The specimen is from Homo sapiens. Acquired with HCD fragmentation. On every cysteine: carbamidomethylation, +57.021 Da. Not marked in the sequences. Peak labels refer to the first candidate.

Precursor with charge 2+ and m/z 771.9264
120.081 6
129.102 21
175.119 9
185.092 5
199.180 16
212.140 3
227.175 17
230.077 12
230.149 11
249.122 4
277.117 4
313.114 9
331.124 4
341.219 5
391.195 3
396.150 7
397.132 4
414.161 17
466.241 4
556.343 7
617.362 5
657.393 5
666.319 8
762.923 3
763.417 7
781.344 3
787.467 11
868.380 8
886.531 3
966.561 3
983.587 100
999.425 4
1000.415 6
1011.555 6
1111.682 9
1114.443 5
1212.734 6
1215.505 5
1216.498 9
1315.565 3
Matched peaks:
175.119	y1 +R
391.195	y3 +SE
617.362	y5 +LL
787.467	y7 +GL
886.531	y8 +V
983.587	y9 +P
1111.682	y10 +K
556.343	y10²⁺
1212.734	y11 +T
657.393	y12²⁺ +T
230.077	b2 +ND
331.124	b3 +T
966.561	y9-NH3
313.114	b3-H2O
414.161	b4-H2O
762.923	prec-H2O²⁺
763.417	prec-NH3²⁺
199.180	int. LL-CO
212.140	int. TK-H2O
227.175	int. LL
230.149	int. TK
Best match: NDTTKPVGLLLSER 99%
PTMs: none | Molecular formula: C66H115N19O23 | Monoisotopic mass: 1541.8413 Da | Mass error: -2.0 ppm | Bonds covered: 9 of 13 | Stretches of unproven order: N1-D2, G8-L9, S12-E13